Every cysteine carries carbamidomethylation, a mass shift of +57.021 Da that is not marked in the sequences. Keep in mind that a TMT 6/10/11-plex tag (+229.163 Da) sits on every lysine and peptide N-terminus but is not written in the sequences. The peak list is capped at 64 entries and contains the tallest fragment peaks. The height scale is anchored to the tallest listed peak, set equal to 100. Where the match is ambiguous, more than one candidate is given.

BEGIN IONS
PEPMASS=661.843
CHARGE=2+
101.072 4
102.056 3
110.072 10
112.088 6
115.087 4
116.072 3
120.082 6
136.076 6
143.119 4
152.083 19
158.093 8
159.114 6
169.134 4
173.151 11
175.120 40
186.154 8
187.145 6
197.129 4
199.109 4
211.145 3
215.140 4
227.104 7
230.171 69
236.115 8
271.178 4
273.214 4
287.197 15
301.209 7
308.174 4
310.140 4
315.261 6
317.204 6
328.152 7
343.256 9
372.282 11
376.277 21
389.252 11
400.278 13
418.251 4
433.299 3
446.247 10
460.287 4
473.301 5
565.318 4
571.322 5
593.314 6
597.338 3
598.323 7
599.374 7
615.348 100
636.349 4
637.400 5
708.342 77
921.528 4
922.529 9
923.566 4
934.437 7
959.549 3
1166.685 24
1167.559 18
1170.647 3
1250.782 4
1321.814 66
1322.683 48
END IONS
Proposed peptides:
- SEFDPETIR [almost certain, 98%]
Modifications: only the fixed ones; Elemental formula: C55[13C]4H92N13[15N]O20; Calculated mass: 1321.6717 Da; Backbone bonds with an ion: 6 of 8; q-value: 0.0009; Precursor neutral mass: 1321.671 Da; Order not fixed by the main ion series: P5-E6, T7-I8
Fragment matches: y(1) +R 175.120, y(3) +TI 389.252, y(5) +PE 615.348, y(5)(2+) 308.174, b(1) +S 317.204, b(2) +E 446.247, b(3) +F 593.314, b(4) +D 708.342, b(6) +PE 934.437, y(1)-NH3 158.093, y(2)-NH3 271.178, y(5)-H2O 597.338, y(5)-NH3 598.323, a(2) 418.251, a(3) 565.318, precursor 1322.683, int(PET-H2O) 310.140, int(PET) 328.152, imm E 102.056, imm R-NH3 112.088, imm F 120.082, whole tag 230.171

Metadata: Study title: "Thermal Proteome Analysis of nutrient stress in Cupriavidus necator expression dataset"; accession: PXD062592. The biological source of the sample is Cupriavidus necator H16. Experimental condition: strain: H16; material: cells. Peptides were generated by digestion with trypsin. Measured on Q Exactive. Note that fragments of known charge are reported as if singly charged.